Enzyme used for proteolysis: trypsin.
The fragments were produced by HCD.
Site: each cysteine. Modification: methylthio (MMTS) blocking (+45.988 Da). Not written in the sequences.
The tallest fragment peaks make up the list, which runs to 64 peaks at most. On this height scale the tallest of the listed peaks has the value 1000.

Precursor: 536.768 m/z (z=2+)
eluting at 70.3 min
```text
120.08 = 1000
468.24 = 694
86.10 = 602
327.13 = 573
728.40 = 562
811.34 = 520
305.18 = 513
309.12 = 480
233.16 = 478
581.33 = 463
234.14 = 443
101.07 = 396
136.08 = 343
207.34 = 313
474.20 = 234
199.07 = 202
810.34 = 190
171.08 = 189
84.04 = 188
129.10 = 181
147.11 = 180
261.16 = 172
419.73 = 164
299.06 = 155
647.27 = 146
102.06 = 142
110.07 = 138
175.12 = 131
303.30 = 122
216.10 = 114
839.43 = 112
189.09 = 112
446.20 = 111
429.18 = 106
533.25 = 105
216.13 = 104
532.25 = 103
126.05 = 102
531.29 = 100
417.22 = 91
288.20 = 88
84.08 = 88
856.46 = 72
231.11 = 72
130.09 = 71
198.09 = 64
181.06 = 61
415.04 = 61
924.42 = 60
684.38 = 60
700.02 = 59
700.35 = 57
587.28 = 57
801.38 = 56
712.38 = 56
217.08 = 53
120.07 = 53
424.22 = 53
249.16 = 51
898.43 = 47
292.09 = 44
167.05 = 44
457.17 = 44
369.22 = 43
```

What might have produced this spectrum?
- ESQFLYASK, 0.99

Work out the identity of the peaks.
120.08 -> immonium F; 468.24 -> y4; 86.10 -> immonium L/I; 327.13 -> b3-H2O; 728.40 -> y6; 305.18 -> y3; 233.16 -> internal FL-CO; 581.33 -> y5; 234.14 -> y2; 101.07 -> immonium Q; 136.08 -> immonium Y; 474.20 -> b4-H2O; 199.07 -> b2-H2O; 84.04 -> immonium E-H2O; 129.10 -> y1-H2O; 147.11 -> y1; 261.16 -> internal FL; 419.73 -> y7-H2O²⁺; 102.06 -> a1; 216.10 -> internal SQ; 839.43 -> y7-NH3; 189.09 -> a2; 216.13 -> y2-H2O; 84.08 -> immonium K-NH3; 856.46 -> y7; 130.09 -> y1-NH3; 198.09 -> internal SQ-H2O; 587.28 -> b5-H2O; 217.08 -> b2; 424.22 -> internal FLY